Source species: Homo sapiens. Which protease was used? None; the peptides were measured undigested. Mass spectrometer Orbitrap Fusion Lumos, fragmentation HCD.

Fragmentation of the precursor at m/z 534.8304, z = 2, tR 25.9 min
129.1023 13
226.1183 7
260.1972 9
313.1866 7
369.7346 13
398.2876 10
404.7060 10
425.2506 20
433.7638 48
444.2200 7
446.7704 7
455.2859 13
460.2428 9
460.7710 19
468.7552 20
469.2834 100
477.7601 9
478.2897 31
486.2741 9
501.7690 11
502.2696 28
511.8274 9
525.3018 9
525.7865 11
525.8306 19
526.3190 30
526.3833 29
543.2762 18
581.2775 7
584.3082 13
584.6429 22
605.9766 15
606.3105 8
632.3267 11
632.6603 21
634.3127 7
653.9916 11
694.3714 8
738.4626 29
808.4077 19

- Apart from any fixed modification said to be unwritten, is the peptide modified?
  The answer is no.

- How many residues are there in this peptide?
  Residue count: 9.

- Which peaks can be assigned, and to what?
  b8^2+	469.2834
b7^2+	433.7638
parent-NH3^2+	526.3190
b4	526.3833
b6	738.4626
b7-NH3^2+	425.2506
b8-NH3^2+	460.7710
y5	543.2762
b6^2+	369.7346
b3	398.2876
y3-H2O	313.1866

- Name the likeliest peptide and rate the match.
  RLKKPDQAI
Probability correct: 99%
Close rivals: n/a

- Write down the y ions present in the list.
  y5.

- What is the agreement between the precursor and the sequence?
  m/z (calc) = 534.8298; error = +1.0 ppm.